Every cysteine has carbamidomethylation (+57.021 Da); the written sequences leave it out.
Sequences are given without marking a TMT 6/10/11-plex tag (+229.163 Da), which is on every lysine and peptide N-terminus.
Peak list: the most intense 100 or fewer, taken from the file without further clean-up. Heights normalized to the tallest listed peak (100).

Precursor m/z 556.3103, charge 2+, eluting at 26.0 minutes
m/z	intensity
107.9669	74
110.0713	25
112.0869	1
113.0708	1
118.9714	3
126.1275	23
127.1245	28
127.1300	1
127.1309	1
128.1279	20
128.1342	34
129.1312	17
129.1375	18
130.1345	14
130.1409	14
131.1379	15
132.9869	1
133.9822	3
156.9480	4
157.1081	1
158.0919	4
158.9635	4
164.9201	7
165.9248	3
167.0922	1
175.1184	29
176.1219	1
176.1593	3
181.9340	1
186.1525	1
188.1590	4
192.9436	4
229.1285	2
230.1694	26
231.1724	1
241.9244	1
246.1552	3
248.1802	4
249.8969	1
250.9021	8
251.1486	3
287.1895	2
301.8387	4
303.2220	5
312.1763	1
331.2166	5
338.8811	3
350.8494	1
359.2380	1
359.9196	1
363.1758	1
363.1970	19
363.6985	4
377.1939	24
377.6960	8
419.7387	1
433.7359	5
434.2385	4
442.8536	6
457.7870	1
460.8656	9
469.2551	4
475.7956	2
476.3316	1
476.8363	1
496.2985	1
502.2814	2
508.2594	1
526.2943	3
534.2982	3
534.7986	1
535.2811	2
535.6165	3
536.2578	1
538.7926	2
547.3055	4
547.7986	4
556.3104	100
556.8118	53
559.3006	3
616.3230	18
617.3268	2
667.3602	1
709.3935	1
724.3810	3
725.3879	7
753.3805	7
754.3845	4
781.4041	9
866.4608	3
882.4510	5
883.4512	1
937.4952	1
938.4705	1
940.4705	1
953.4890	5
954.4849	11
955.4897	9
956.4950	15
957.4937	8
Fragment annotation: y1 +R (175.1184), y2 +A (246.1552), y3 +L (359.2380), y4 +H (496.2985), y7 +GGG (667.3602), y8 +G (724.3810), y9 +G (781.4041), b1 +T (331.2166), b4 +GGG (502.2814), b5 +G (559.3006), b6 +G (616.3230), b7 +H (753.3805), b7^2 (377.1939), b8 +L (866.4608), b8^2 (433.7359), b9 +A (937.4952), b9^2 (469.2551), y1-H2O (157.1081), y1-NH3 (158.0919), y2-NH3 (229.1285), a1 (303.2220), a7 (725.3879), precursor-H2O^2 (547.3055), precursor-NH3^2 (547.7986), precursor^2 (556.3104), imm H (110.0713), imm R-NH3 (112.0869), cleaved tag (230.1694), reporter (126.1275), reporter (127.1245), reporter (127.1300), reporter (127.1309), reporter (128.1279), reporter (128.1342), reporter (129.1312), reporter (129.1375), reporter (130.1345), reporter (130.1409), reporter (131.1379), y1 13C (176.1219), cleaved tag 13C (231.1724), b7^2 13C (377.6960), b8^2 13C (434.2385), precursor^2 13C (556.8118), b6 13C (617.3268), b7 13C (754.3845)
Interpretation: TGGGGGHLAR
How sure: confident
Modified residues: only the fixed ones
Intensity explained: 68%
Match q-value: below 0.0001
From protein: Bromodomain PHD finger transcription factor (Bptf, A2A654)
Protein positions: 114-123
Measured neutral mass: 1110.606 Da
Order not shown by the fragments: none

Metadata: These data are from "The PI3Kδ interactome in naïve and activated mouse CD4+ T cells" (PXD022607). Origin (species): Mus musculus. Sample conditions: material: CD4+ T cell blasts; extract: streptavidin affinity purification; mixed: p110δ-AviTag vs control pull-down, unstimulated vs TCR-stimulated. Protease used: trypsin. Data were collected with HCD fragmentation on Q Exactive Plus.